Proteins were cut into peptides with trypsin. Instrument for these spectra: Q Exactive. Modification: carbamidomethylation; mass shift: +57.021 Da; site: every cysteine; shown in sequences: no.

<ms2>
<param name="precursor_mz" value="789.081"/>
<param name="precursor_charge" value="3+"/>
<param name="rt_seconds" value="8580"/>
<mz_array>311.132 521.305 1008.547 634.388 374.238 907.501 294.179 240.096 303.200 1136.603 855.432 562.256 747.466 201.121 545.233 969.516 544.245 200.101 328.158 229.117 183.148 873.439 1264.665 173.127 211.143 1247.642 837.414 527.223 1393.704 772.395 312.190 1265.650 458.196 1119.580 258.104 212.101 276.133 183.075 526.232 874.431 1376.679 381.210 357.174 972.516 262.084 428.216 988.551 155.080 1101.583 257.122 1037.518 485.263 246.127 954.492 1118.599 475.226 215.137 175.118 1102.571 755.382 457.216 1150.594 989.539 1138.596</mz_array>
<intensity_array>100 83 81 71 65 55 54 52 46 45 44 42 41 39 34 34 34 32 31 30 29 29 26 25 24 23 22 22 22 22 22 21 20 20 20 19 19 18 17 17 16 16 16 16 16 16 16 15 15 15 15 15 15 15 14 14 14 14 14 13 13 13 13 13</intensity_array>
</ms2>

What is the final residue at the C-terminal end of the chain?
Lysine (K)

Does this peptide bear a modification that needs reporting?
No modifications to list.

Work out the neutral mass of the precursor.
Result 2364.221 Da; calc: (m/z − 1.00728) × 3.

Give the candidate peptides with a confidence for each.
QAQFSPLTVEQQTCILFAGVK
Est. probability: 99%
Competing matches: none in contention

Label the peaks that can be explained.
173.127 internal-TV-CO; 183.075 b2-NH3; 183.148 internal-PL-CO; 200.101 b2; 201.121 internal-TV; 211.143 internal-PL; 215.137 internal-LT; 229.117 internal-VE; 240.096 internal-EQ-H2O; 257.122 internal-QQ; 258.104 internal-EQ; 262.084 internal-TC; 276.133 internal-QF; 294.179 internal-PLT-H2O; 303.200 y3; 311.132 b3-NH3; 312.190 internal-PLT; 328.158 b3; 357.174 internal-VEQ; 374.238 y4; 457.216 b4-H2O; 458.196 b4-NH3; 475.226 b4; 521.305 y5; 544.245 b5-H2O; 545.233 b5-NH3; 562.256 b5; 634.388 y6; 747.466 y7; 772.395 b7; 855.432 b8-H2O; 873.439 b8; 907.501 y8; 954.492 b9-H2O; 972.516 b9; 1008.547 y9; 1118.599 y10-H2O; 1119.580 y10-NH3; 1136.603 y10; 1247.642 y11-NH3; 1264.665 y11; 1376.679 y12-NH3; 1393.704 y12

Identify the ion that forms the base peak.
That's b3-NH3 at m/z 311.132, in other words the first 3 residues (QAQ), charge 1+ after loss of ammonia.